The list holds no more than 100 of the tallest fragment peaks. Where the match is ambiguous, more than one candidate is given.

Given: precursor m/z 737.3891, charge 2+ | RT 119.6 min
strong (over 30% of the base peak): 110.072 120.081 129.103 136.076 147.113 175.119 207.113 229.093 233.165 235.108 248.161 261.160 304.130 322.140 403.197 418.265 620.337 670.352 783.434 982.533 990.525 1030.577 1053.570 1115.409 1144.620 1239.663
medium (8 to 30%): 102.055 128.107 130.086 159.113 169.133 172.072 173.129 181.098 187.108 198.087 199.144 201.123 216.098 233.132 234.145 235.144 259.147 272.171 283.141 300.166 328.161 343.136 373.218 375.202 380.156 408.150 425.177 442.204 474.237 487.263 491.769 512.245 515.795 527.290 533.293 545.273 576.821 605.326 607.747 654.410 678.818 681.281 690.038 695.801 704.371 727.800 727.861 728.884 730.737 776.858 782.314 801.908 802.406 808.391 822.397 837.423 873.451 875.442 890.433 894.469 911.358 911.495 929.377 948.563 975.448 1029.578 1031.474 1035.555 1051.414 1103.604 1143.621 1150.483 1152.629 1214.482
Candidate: SFSVAAQLHDGLTK
Estimated confidence: firm
Modifications: none; Chemical formula: C65H104N18O21; Calculated mass: 1472.7623 Da; Precursor error: +0.9 ppm; Intensity explained: 45%; Backbone bonds with an ion: 11 of 13; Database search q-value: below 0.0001; Taxon: Drosophila melanogaster; Precursor neutral mass: 1472.764 Da; Order not fixed by the main ion series: S1-F2, G11-L12
Fragment annotation: 147.113 (y1); 248.161 (y2); 418.265 (y4); 533.293 (y5); 670.352 (y6); 783.434 (y7); 911.495 (y8); 982.533 (y9); 491.769 (y9^2); 1053.570 (y10); 527.290 (y10^2); 1152.629 (y11); 576.821 (y11^2); 1239.663 (y12); 620.337 (y12^2); 235.108 (b2); 322.140 (b3); 129.103 (y1-H2O); 130.086 (y1-NH3); 894.469 (y8-NH3); 1035.555 (y10-H2O); 304.130 (b3-H2O); 403.197 (b4-H2O); 474.237 (b5-H2O); 545.273 (b6-H2O); 207.113 (a2); 728.884 (precursor-NH3^2); 159.113 (internal SV-CO); 187.108 (internal SV); 110.072 (Imm-H); 120.081 (Imm-F)

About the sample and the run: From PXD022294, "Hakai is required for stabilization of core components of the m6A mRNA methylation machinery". Origin (species): Drosophila melanogaster. Sample details: strain: S2R+; material: cells; genotype: control knockdown (lacZ dsRNA). Digestion enzyme: trypsin. Acquired on Q Exactive Plus with HCD.